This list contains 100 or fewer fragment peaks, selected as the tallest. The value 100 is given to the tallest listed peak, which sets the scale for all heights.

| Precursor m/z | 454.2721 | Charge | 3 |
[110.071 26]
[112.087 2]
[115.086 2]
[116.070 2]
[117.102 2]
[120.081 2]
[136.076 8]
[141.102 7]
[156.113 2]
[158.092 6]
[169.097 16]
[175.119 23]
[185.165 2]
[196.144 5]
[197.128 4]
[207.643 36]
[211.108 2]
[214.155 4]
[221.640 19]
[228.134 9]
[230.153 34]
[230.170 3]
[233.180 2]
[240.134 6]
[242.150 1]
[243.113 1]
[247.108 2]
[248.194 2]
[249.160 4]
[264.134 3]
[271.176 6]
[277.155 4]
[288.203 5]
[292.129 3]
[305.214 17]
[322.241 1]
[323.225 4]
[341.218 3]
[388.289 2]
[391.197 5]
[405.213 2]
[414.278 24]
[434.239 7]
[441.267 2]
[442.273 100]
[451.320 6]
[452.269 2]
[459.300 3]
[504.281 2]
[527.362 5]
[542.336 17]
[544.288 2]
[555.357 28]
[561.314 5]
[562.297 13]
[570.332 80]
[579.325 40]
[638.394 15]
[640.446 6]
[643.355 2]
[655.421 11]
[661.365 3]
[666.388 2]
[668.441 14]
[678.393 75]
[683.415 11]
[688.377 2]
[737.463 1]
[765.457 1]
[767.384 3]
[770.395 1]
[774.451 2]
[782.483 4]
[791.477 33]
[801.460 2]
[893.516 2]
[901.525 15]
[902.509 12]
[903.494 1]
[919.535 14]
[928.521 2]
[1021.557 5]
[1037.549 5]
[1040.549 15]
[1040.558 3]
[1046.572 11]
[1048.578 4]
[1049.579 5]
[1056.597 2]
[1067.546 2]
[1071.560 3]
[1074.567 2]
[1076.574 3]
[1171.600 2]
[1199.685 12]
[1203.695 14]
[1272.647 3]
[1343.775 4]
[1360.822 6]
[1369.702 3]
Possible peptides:
#1 (tmtpro)-HQIVQYLR (confidence 99%)
Modifications: a TMTpro tag on the N-terminus | Mass error: -0.2 ppm | Matched intensity: 63% | Neutral mass: 1359.794 Da
Peak labels:
175.119,y_1
288.203,y_2
579.325,y_4
678.393,y_5
791.477,y_6
919.535,y_7
442.273,b_1
221.640,b_1 2+
570.332,b_2
683.415,b_3
782.483,b_4
158.092,y_1-NH3
271.176,y_2-NH3
434.239,y_3-NH3
561.314,y_4-H2O
562.297,y_4-NH3
661.365,y_5-NH3
774.451,y_6-NH3
902.509,y_7-NH3
277.155,b_2-NH3 2+
666.388,b_3-NH3
765.457,b_4-NH3
893.516,b_5-NH3
414.278,a_1
542.336,a_2
655.421,a_3
214.155,internal-QI-CO
228.134,internal-VQ
242.150,internal-QI
264.134,internal-QY-CO
292.129,internal-QY
341.218,internal-QIV
391.197,internal-VQY
405.213,internal-QYL
504.281,internal-IVQY
110.071,immonium H
112.087,immonium R-NH3
136.076,immonium Y
305.214,tag ion

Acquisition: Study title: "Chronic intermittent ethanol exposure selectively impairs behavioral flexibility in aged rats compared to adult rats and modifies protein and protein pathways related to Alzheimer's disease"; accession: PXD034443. The specimen is from Rattus norvegicus. Sample details: material: hippocampus; time: aged (70 weeks old at start); tmt mix: ethanol gavage and water gavage rats; fraction: 10. Proteolytic enzyme: trypsin. The mass spectrometer was Q Exactive HF.